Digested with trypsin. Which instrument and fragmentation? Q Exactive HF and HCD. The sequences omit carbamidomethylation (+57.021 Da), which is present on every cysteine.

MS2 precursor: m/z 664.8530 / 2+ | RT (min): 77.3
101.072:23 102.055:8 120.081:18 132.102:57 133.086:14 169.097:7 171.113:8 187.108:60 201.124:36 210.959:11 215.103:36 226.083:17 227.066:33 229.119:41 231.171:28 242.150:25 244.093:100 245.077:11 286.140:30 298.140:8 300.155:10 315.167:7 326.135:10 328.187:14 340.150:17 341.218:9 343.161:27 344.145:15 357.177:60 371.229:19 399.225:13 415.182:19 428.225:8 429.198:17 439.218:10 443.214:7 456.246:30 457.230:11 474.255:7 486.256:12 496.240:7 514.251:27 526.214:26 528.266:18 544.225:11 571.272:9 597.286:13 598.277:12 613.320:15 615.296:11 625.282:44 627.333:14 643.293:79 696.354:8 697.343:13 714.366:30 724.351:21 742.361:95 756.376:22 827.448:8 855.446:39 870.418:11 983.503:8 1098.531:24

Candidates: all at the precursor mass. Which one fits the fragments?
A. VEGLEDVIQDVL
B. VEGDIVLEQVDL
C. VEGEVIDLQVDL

It is A, VEGLEDVIQDVL.

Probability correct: 99%
Identified fragments: {"imm. Q": 101.072, "imm. E": 102.055, "y1": 132.102, "internal GL": 171.113, "internal DV-CO": 187.108, "a2": 201.124, "internal DV": 215.103, "internal ED-H2O": 227.066, "b2": 229.119, "y2": 231.171, "internal IQ": 242.150, "internal QD": 244.093, "internal ED": 245.077, "b3": 286.140, "internal EGL": 300.155, "internal EDV-H2O": 326.135, "y3-H2O": 328.187, "internal VIQ": 341.218, "internal QDV": 343.161, "internal EDV": 344.145, "internal IQD": 357.177, "a4": 371.229, "b4": 399.225, "internal GLED": 415.182, "internal EGLE": 429.198, "y4-H2O": 456.246, "y4-NH3": 457.230, "y4": 474.255, "b5": 528.266, "a6": 615.296, "b6-H2O": 625.282, "b6": 643.293, "a7": 714.366, "b7-H2O": 724.351, "b7": 742.361, "a8": 827.448, "b8": 855.446, "b9": 983.503, "b10": 1098.531}